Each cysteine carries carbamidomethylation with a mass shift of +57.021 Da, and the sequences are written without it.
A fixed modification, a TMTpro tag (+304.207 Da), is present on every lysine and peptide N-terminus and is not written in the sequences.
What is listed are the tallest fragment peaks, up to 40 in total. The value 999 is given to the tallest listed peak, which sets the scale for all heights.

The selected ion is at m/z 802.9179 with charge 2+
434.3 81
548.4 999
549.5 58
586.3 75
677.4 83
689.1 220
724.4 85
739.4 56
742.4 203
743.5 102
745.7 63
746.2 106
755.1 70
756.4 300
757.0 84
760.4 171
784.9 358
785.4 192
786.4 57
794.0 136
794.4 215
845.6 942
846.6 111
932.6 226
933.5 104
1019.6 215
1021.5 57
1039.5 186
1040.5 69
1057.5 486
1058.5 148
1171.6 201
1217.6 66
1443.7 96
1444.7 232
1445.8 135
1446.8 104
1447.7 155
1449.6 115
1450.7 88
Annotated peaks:
743.5,y7
1057.5,y10 +QEG
1171.6,y11 +N
586.3,y11 2+
434.3,b1 +E
548.4,b2 +N
933.5,b6
1217.6,b9 +ANV
1039.5,y10-H2O
845.6,b5-NH3
794.0,precursor-H2O 2+
549.5,b2 13C
846.6,b5-NH3 13C
1040.5,y10-H2O 13C
1058.5,y10 13C
Best candidate: ENQEGAANVNVR (confidence 90%)
Modified residues: only the fixed ones
Elemental formula: C59[13C]7H110N20[15N]2O24
Error: -1.6 ppm
Share of listed intensity explained: 51%
Bonds covered: 5 of 11
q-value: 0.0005
Source protein: Spartin (SPART, Q8N0X7)
Order taken from the database: Q3-G5, A7-V9, N10-R12

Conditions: Sampled organism(s): Homo sapiens. Recorded for this sample: material: cultured cells; extract: OOPS interface (RNA-bound proteins); mixed conditions: mesothelioma patient-derived cell lines 7T, 8T, 13T and healthy primary control cells. Cleavage enzyme: trypsin. MS/MS on Orbitrap Fusion Lumos, fragmentation by CID. Expect fragment mass errors of up to 0.5 m/z.